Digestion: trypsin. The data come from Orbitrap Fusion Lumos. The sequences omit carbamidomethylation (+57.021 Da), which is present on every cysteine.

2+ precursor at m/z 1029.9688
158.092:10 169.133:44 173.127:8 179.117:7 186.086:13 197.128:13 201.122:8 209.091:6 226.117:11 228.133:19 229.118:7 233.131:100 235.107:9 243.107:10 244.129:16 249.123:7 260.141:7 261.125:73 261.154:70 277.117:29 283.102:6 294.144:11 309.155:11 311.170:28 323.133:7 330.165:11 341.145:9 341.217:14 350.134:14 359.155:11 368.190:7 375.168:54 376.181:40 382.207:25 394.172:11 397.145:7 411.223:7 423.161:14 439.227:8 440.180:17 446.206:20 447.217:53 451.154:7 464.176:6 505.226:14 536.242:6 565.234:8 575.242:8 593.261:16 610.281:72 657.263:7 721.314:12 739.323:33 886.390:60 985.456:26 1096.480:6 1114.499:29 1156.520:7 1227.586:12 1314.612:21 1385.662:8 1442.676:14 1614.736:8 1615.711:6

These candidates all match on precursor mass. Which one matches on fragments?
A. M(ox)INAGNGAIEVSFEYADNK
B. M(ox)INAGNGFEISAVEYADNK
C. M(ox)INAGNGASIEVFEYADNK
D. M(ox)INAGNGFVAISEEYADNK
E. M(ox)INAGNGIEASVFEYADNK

Choose C, M(ox)INAGNGASIEVFEYADNK.

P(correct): 0.99
Ions assigned: int NA-CO at 158.092, int SI-CO at 173.127, int NA at 186.086, b(2)-CH4SO+ at 197.128, int SI at 201.122, int IN at 228.133, int EV at 229.118, a(2)+ at 233.131, int YA at 235.107, int NAG at 243.107, y(2)-NH3+ at 244.129, int FE-CO at 249.123, b(2)+ at 261.125, y(2)+ at 261.154, int FE at 277.117, b(3)-CH4SO+ at 311.170, int SIE at 330.165, int YAD at 350.134, y(3)-NH3+ at 359.155, b(3)+ at 375.168, y(3)+ at 376.181, b(4)-CH4SO+ at 382.207, b(5)-CH4SO+ at 439.227, int FEY at 440.180, b(4)+ at 446.206, y(4)+ at 447.217, int YADN at 464.176, int EVFE at 505.226, y(5)+ at 610.281, b(7)-NH3+ at 657.263, y(6)-H2O+ at 721.314, y(6)+ at 739.323, y(7)+ at 886.390, y(8)+ at 985.456, y(9)-H2O+ at 1096.480, y(9)+ at 1114.499, b(12)-NH3+ at 1156.520, y(10)+ at 1227.586, y(11)+ at 1314.612, y(12)+ at 1385.662, y(13)+ at 1442.676